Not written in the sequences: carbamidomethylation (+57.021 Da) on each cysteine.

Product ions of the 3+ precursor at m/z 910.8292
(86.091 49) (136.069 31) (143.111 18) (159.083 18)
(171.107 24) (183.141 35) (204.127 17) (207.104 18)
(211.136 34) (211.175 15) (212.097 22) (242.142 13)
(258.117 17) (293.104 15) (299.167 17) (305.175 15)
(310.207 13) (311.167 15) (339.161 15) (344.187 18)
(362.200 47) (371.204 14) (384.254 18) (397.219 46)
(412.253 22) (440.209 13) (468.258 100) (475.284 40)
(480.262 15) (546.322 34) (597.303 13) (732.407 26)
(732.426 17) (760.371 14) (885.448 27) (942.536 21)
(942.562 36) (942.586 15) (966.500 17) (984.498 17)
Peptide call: GLAGLSEEQVAASVIAYEPIWAIGTGK - highly likely
PTMs: none; Molecular formula: C124H196N30O39; Monoisotopic mass: 2729.4276 Da; Matched intensity: 43%; Cleavages seen: 8 of 26; Taxon: Bacillus subtilis; Order not fixed by the main ion series: G1-G4, S6-V10, A11-E18, P19-I20, G24-K27
Peaks accounted for: int PIWA (468.258), y4 (362.200), int PIW (397.219), y5 (475.284), y6 (546.322), y7 (732.407), b5 (412.253), y9 (942.536), y4-H2O (344.187), b4 (299.167), b10 (984.498), b10-H2O (966.500), int IWA (371.204)

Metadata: organism=Bacillus subtilis. The proteins underwent trypsin digestion. Instrument = TripleTOF 5600.